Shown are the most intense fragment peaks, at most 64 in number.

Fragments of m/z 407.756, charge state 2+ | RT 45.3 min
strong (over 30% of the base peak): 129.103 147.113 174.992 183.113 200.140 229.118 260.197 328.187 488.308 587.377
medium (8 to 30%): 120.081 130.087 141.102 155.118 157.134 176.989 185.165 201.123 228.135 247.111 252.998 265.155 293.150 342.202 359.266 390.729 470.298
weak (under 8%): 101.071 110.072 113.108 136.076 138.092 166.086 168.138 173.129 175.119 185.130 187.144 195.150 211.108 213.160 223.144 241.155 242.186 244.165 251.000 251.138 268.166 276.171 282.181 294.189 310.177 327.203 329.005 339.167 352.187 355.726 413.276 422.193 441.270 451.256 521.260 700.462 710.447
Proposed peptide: NLVEVLK
Estimated confidence: 0.98
Formula: C37H67N9O11
Explained intensity: 61%
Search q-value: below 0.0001
Observed mass: 813.497 Da
Residues the ladder does not order: none
Fragment annotation:
mz,ion
129.103,y1-18
130.087,y1-17
147.113,y1
185.165,int. LV-28
200.140,a2
201.123,int. VE-28
211.108,b2-17
213.160,int. LV
228.135,b2
229.118,int. VE
242.186,y2-18
260.197,y2
294.189,y5(2+)
310.177,b3-17
327.203,b3
328.187,int. VEV
342.202,int. LVE
359.266,y3
441.270,int. LVEV
470.298,y4-18
488.308,y4
587.377,y5
700.462,y6

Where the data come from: This one is from Drosophila melanogaster. The sample was digested using trypsin. Instrument = Q Exactive; fragmentation = HCD.